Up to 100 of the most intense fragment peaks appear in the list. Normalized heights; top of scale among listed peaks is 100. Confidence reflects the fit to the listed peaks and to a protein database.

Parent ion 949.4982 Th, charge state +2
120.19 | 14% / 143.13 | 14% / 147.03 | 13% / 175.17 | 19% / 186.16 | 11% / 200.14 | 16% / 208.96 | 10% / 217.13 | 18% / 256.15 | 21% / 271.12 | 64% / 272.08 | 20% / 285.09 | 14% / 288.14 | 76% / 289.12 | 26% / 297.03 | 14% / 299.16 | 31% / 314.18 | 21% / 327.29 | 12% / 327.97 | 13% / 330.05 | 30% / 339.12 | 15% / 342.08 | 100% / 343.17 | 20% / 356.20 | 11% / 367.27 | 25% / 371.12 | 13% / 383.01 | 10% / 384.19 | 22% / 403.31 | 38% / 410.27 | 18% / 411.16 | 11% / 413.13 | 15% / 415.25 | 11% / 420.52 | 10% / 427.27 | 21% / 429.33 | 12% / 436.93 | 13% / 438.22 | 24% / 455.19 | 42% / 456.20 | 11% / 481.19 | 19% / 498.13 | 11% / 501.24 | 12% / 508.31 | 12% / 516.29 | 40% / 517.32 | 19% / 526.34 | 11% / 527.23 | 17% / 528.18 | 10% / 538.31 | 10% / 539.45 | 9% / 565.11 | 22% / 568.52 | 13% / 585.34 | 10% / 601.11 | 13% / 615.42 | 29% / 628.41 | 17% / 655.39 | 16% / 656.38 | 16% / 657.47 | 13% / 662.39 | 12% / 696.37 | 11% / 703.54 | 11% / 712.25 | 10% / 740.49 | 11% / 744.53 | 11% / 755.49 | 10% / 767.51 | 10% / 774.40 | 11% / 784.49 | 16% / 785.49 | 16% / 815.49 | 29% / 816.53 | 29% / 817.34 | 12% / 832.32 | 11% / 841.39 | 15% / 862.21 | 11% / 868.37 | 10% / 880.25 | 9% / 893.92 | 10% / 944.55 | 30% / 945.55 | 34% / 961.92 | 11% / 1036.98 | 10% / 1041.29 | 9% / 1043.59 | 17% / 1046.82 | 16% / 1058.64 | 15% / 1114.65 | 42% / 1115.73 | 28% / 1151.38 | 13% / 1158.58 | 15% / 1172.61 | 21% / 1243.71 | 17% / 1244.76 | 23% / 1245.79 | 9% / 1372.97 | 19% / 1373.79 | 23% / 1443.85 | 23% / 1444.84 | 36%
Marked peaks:
- 342.08: b4
- 288.14: y2
- 271.12: b3
- 455.19: b5
- 1114.65: y10
- 516.29: y4
- 403.31: y3
- 944.55: y8
- 815.49: y7
- 615.42: y5
- 1115.73: y10 iso1
- 438.22: b5-NH3
- 1443.85: y13
- 314.18: a4
- 427.27: a5
- 175.17: y1
- 1243.71: y11
- 655.39: b7
- 784.49: b8
- 841.39: b9
- 143.13: b2
- 508.31: b6-H2O
- 526.34: b6
- 744.53: y6
- 456.20: b5 iso1
Hits: {"AAQALAEEGIEAEVIDLR": "99%"}
PTMs: none
Molecular formula: C81H136N22O30
Monoisotopic mass: 1896.9793 Da
Share of listed intensity explained: 40%
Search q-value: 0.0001
Stretches of unproven order: none

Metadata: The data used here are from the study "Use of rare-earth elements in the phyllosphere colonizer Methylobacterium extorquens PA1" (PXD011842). The biological material was derived from Methylorubrum extorquens PA1. Recorded for this sample: strain: PA1; material: bacterial cells. Proteins were digested with trypsin. Instrument: Orbitrap Fusion (fragmentation by HCD). Fragments were measured at unit resolution, so match them within 0.5 m/z.